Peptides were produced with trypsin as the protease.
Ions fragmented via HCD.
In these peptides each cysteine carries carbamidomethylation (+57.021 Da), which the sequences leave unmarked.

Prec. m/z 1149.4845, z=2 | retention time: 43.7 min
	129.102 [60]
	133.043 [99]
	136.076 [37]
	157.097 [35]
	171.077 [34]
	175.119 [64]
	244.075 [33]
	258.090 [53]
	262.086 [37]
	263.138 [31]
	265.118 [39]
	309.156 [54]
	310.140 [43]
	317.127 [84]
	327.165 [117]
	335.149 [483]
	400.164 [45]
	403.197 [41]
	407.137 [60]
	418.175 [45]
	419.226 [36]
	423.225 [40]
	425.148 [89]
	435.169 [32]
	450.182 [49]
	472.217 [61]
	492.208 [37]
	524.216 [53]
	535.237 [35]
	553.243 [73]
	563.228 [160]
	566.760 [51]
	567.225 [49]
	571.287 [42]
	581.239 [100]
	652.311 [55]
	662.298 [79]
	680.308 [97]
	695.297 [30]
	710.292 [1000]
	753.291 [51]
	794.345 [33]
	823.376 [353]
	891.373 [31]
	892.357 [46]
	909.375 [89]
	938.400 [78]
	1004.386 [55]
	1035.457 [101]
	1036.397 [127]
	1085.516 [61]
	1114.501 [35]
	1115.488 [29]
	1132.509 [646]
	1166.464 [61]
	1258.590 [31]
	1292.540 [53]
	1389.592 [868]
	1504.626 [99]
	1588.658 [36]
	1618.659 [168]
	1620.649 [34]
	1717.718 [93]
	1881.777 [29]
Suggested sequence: GVCTYVNDPCPPDIPYDCR
ID confidence: 99%
Alternative assignments: none close
PTMs: only the fixed ones
Elemental formula: C97H144N26O33S3
Calculated monoisotopic mass: 2296.9551 Da
Mass error: -0.3 ppm
Share of listed intensity explained: 87%
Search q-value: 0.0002
Neutral mass: 2296.954 Da
Fragment assignments:
	129.102 [60] <a2+>
	133.043 [99] <Imm-C(cam)>
	136.076 [37] <Imm-Y>
	157.097 [35] <b2+>
	171.077 [34] <?>
	175.119 [64] <y1+>
	244.075 [33] <int(CT-H2O)>
	258.090 [53] <int(PC)>
	262.086 [37] <int(CT)>
	263.138 [31] <int(YV)>
	265.118 [39] <int(TY)>
	309.156 [54] <?>
	310.140 [43] <int(PPD)>
	317.127 [84] <b3+>
	327.165 [117] <?>
	335.149 [483] <y2+>
	400.164 [45] <b4-H2O+>
	403.197 [41] <?>
	407.137 [60] <int(CTY-H2O)>
	418.175 [45] <b4+>
	419.226 [36] <?>
	423.225 [40] <int(PPDI)>
	425.148 [89] <int(CTY)>
	435.169 [32] <?>
	450.182 [49] <y3+>
	472.217 [61] <?>
	492.208 [37] <int(YVND)>
	524.216 [53] <int(VCTY)>
	535.237 [35] <?>
	553.243 [73] <a5+>
	563.228 [160] <b5-H2O+>
	566.760 [51] <y9++>
	567.225 [49] <int(PCPPD)>
	571.287 [42] <?>
	581.239 [100] <b5+>
	652.311 [55] <a6+>
	662.298 [79] <b6-H2O+>
	680.308 [97] <b6+>
	695.297 [30] <y11++>
	710.292 [1000] <y5+>
	753.291 [51] <?>
	794.345 [33] <b7+>
	823.376 [353] <y6+>
	891.373 [31] <b8-H2O+>
	892.357 [46] <b8-NH3+>
	909.375 [89] <b8+>
	938.400 [78] <y7+>
	1004.386 [55] <?>
	1035.457 [101] <y8+>
	1036.397 [127] <?>
	1085.516 [61] <?>
	1114.501 [35] <y9-H2O+>
	1115.488 [29] <y9-NH3+>
	1132.509 [646] <y9+>
	1166.464 [61] <b10+>
	1258.590 [31] <?>
	1292.540 [53] <y10+>
	1389.592 [868] <y11+>
	1504.626 [99] <y12+>
	1588.658 [36] <?>
	1618.659 [168] <y13+>
	1620.649 [34] <?>
	1717.718 [93] <y14+>
	1881.777 [29] <?>